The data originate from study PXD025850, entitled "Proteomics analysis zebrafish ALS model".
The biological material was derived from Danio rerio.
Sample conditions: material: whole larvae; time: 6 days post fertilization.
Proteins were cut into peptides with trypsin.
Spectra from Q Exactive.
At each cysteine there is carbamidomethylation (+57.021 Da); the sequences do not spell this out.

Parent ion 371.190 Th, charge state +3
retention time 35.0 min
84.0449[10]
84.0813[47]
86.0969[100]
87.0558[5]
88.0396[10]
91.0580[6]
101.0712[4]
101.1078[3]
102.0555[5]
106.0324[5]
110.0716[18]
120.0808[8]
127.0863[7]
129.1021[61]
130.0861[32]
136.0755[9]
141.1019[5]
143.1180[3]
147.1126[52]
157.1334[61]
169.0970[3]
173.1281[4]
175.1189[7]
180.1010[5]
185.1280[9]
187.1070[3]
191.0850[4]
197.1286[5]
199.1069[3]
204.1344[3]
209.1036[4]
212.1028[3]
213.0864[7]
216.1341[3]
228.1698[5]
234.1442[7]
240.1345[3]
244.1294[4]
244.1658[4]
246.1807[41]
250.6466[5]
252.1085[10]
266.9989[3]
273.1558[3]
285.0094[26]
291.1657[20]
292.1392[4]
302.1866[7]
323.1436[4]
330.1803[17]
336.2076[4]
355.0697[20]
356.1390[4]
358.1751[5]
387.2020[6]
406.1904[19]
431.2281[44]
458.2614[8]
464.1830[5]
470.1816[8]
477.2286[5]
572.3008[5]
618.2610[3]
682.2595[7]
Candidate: AIM(ox)AHNPDVK, good, 95%
Formula: C47H78N14O15S | Calculated monoisotopic mass: 1110.5492 Da | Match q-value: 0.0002 | Source protein: Ribosomal protein L4 (rpl4, Q7ZW95) | Location: 339-348 | Organism: Danio rerio | Order taken from the database: A1-I2, M3-H5, P7-D8
Peak labels:
84.0813 → immonium K-NH3
86.0969 → immonium L/I
87.0558 → immonium N
88.0396 → immonium D
101.1078 → immonium K
110.0716 → immonium H
129.1021 → y1-H2O
130.0861 → y1-NH3
147.1126 → y1
157.1334 → a2
185.1280 → b2
228.1698 → y2-H2O
246.1807 → y2
323.1436 → AHN internal
356.1390 → M(ox)AH internal
458.2614 → y4
470.1816 → M(ox)AHN internal
572.3008 → y5